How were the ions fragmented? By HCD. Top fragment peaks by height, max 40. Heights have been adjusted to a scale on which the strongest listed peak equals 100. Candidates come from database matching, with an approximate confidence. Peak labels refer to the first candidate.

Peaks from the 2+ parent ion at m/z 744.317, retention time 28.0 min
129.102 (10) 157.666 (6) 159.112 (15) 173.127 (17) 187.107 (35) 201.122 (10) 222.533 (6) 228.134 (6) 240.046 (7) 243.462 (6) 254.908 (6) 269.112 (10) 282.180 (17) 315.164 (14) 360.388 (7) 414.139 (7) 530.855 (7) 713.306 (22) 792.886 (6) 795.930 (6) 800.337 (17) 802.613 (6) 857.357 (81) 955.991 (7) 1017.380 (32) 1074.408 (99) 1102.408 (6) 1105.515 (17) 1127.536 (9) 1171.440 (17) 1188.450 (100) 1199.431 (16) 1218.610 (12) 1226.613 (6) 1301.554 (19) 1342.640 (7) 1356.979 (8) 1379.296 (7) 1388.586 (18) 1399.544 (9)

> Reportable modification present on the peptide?
Yes - carbamidomethylation on C6 and carbamidomethylation on C10.

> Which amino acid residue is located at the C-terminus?
Phenylalanine, F.

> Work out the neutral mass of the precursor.
1486.619 Da, where the mass equals 2 times (m/z − 1.00728).

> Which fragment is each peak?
[(713.306, "y6"), (800.337, "y7 +S"), (857.357, "y8 +G"), (1017.380, "y9 +C[Carbamidomethyl]"), (1074.408, "y10 +G"), (1188.450, "y11 +N"), (1301.554, "y12 +I"), (1388.586, "y13 +S"), (187.107, "b2 +VS"), (1171.440, "y11-NH3"), (282.180, "b3-H2O"), (159.112, "a2"), (173.127, "internal-SI-CO"), (201.122, "internal-SI"), (228.134, "internal-IN"), (315.164, "internal-SIN")]

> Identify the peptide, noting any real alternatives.
VSINGC[Carbamidomethyl]GSSC[Carbamidomethyl]RSGF (0.99)

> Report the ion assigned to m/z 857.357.
Identity of m/z 857.357: y8 - the last 8 residues (GSSCRSGF), charge 1+.

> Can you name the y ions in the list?
y6, y7, y8, y9, y10, y11, y12 and y13.

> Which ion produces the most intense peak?
m/z 1188.450 is due to y11, that is, the last 11 residues (NGCGSSCRSGF), charge 1+.

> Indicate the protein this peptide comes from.
Keratin, type II cytoskeletal 75 (KRT75, O95678), residues 71 to 84.